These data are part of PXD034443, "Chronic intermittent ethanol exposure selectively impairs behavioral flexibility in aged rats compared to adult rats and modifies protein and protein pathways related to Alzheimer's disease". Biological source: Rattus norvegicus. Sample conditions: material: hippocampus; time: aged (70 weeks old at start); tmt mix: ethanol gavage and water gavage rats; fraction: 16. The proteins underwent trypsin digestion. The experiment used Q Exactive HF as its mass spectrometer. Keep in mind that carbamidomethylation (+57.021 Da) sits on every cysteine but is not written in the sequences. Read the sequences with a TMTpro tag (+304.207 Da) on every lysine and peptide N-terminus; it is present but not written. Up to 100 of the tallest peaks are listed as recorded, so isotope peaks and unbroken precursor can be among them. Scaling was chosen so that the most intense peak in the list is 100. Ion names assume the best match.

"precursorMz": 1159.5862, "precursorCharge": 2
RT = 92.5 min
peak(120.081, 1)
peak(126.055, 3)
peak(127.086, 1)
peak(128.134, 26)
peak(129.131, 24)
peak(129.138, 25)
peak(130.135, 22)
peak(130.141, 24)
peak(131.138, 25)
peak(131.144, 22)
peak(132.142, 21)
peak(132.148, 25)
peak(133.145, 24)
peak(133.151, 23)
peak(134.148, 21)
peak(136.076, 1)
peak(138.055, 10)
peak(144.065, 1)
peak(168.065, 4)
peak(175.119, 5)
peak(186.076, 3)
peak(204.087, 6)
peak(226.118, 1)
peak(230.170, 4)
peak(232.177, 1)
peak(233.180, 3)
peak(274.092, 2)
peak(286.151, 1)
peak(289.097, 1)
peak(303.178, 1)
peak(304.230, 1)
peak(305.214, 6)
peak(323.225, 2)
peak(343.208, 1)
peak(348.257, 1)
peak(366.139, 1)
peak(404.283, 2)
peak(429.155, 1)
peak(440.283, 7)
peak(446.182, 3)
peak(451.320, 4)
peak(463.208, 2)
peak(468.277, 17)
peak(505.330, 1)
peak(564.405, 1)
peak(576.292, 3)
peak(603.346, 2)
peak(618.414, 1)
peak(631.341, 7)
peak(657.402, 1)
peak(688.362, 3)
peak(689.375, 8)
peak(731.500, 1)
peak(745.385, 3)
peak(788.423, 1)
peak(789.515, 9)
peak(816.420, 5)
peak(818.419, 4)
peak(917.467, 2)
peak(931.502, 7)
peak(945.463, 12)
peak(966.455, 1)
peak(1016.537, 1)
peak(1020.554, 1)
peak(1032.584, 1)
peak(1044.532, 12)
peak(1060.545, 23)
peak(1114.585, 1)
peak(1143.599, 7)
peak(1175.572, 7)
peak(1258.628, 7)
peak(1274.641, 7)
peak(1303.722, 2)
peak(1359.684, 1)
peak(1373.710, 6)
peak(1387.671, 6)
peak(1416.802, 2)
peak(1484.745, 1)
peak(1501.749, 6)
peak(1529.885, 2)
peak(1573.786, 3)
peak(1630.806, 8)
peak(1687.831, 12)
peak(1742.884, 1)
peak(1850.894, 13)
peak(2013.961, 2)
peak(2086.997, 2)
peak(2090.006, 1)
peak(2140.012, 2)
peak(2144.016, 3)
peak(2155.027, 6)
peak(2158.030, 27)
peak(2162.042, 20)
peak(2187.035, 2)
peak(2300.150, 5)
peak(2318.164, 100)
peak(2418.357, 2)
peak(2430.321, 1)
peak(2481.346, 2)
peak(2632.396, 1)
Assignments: 175.119 y1+, 303.178 y2+, 463.208 y3+, 576.292 y4+, 689.375 y5+, 818.419 y6+, 931.502 y7+, 1060.545 y8+, 1175.572 y9+, 1274.641 y10+, 1373.710 y11+, 1573.786 y13+, 1630.806 y14+, 1687.831 y15+, 1850.894 y16+, 468.277 b1+, 631.341 b2+, 688.362 b3+, 745.385 b4+, 816.420 b5+, 945.463 b6+, 1044.532 b7+, 1143.599 b8+, 1258.628 b9+, 1387.671 b10+, 1742.884 b13+, 286.151 y2-NH3+, 446.182 y3-NH3+, 1484.745 y12-H2O+, 440.283 a1+, 603.346 a2+, 788.423 a5+, 917.467 a6+, 1016.537 a7+, 2318.164 precursor+, 289.097 internal CQ, 136.076 immonium Y, 305.214 whole tag, 128.134 reporter ion, 129.131 reporter ion, 129.138 reporter ion, 130.135 reporter ion, 130.141 reporter ion, 131.138 reporter ion, 131.144 reporter ion, 132.142 reporter ion, 132.148 reporter ion, 133.145 reporter ion, 133.151 reporter ion, 134.148 reporter ion
Sequence: YYGGAEVVDEIELLCQR - confident, 99%
Modifications: only the fixed ones; Monoisotopic mass: 2317.1585 Da; Intensity explained: 79%; Backbone bonds with an ion: 16 of 16; Protein: Serine hydroxymethyltransferase (Shmt2, A6HQW0)